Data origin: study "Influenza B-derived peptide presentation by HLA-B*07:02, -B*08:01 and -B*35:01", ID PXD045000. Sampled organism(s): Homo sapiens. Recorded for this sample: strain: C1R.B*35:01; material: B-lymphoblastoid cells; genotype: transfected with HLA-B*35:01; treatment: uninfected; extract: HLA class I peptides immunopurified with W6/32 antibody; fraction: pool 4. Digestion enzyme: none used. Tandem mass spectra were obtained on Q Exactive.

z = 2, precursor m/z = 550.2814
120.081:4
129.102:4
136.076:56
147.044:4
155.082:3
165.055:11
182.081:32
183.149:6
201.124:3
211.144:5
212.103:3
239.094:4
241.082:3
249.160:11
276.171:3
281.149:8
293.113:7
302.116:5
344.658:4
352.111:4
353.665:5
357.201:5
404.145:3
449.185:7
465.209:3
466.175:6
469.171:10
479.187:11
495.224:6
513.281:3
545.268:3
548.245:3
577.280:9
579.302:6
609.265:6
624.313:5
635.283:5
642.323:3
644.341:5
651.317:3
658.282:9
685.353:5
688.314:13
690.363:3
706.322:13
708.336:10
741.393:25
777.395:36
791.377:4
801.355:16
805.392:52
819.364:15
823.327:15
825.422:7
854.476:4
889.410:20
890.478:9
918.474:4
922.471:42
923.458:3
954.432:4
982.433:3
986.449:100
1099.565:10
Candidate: IPGM[Oxidation]FKEVY
Confidence in the match: confident
Runners-up: none
Formula: C52H78N10O14S
Calculated monoisotopic mass: 1098.5420 Da
Precursor error: +5.7 ppm
Intensity explained: 33%
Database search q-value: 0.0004
Measured neutral mass: 1098.548 Da
Order not shown by the fragments: I1-P2, G3-M4, F5-K6
Identified fragments:
120.08	imm. F
136.08	imm. Y
182.08	y(1)
183.15	a(2)
211.14	b(2)
281.15	y(2)
302.12	internal PGM[Oxidation]
449.19	internal PGM[Oxidation]F
577.28	internal PGM[Oxidation]FK
685.35	y(5)
690.36	b(6)
706.32	internal PGM[Oxidation]FKE
854.48	b(8)-CH4SO
889.41	y(7)
890.48	a(8)
918.47	b(8)
922.47	y(8)-CH4SO